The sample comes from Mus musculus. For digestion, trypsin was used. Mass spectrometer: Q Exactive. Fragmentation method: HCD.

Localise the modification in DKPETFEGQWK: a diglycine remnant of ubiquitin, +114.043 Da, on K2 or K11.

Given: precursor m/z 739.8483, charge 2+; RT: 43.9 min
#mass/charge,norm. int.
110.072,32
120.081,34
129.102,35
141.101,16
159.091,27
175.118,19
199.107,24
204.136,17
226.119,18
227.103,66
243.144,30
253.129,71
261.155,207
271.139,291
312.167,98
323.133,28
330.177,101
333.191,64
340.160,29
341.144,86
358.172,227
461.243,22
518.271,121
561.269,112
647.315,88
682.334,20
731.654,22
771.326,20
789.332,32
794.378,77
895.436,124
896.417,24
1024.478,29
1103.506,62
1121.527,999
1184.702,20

Evidence: b2 at 358.172, y7 at 895.436 and y9 at 1121.527. Fits K2. Does not fit K11. DK(gg)PETFEGQWK, modified at K2.

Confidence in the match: firm, 99%
Fragment matches:
F immonium: 120.081
y1-H2O: 129.102
W immonium: 159.091
int PE-CO: 199.107
int PE: 227.103
a2: 330.177
y2: 333.191
b2-H2O: 340.160
b2-NH3: 341.144
b2: 358.172
y3: 461.243
y4: 518.271
y9++: 561.269
y5: 647.315
y10++: 682.334
y6: 794.378
y7: 895.436
y8: 1024.478
y9-H2O: 1103.506
y9: 1121.527